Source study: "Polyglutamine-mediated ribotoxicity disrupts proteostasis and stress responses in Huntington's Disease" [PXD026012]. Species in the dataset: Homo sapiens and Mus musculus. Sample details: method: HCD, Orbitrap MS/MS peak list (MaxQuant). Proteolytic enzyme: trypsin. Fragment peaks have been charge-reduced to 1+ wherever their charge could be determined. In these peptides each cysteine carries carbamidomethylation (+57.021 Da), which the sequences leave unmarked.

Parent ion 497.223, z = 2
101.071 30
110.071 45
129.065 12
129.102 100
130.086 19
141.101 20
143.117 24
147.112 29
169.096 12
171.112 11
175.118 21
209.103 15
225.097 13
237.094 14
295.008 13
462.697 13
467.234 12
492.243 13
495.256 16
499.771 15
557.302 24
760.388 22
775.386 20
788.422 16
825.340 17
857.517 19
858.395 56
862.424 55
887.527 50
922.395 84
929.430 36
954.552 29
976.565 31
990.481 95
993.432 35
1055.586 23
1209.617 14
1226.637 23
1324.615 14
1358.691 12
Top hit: APGM[+15.9949]EPTM[+15.9949]K
ID confidence: 0.99
Theoretical neutral mass: 992.4307 Da
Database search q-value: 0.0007
Measured neutral mass: 992.431 Da
Order not shown by the fragments: G3-E5, P6-M8
Annotated peaks:
147.112	y1
492.243	y4
825.340	y7
922.395	y8
169.096	b2
129.102	y1-H2O
130.086	y1-NH3
858.395	y8-CH4SO
141.101	a2
993.432	precursor